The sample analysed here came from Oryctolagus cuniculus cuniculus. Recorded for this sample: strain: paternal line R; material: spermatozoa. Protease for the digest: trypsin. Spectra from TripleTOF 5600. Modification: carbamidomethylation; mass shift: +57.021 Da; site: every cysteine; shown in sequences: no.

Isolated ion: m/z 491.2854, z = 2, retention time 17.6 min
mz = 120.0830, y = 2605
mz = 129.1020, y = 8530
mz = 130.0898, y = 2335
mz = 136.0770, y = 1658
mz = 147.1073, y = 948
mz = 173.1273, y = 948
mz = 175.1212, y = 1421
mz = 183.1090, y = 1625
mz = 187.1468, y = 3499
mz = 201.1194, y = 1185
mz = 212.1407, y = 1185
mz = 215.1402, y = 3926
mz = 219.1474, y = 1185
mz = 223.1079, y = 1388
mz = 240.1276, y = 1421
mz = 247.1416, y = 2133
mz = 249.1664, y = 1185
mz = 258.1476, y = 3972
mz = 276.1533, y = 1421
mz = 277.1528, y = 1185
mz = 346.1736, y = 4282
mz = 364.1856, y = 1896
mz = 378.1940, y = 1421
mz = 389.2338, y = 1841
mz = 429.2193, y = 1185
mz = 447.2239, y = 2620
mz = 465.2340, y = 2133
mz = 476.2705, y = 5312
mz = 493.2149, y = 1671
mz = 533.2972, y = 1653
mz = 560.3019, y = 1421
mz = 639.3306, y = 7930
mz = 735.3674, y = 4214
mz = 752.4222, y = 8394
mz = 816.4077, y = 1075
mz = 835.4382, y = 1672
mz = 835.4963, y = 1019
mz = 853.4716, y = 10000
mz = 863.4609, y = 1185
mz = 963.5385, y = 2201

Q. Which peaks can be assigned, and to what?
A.
mz,ion
276.1533,y2 +EK
389.2338,y3 +L
476.2705,y4 +S
639.3306,y5 +Y
752.4222,y6 +I
853.4716,y7 +T
129.1020,y1-18
258.1476,y2-18
212.1407,b2-18
346.1736,internal-IYS-18
364.1856,internal-IYS
465.2340,internal-TIYS
136.0770,imm. Y

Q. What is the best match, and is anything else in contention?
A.
1. KTIYSLEK - 99%

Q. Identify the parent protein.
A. ABC transporter domain-containing protein (G1U0R8), residues 1245 to 1252; number of other genes with the same peptide: 4.

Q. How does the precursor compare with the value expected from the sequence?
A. The calculated m/z is 491.2844, so the error is +2.0 ppm.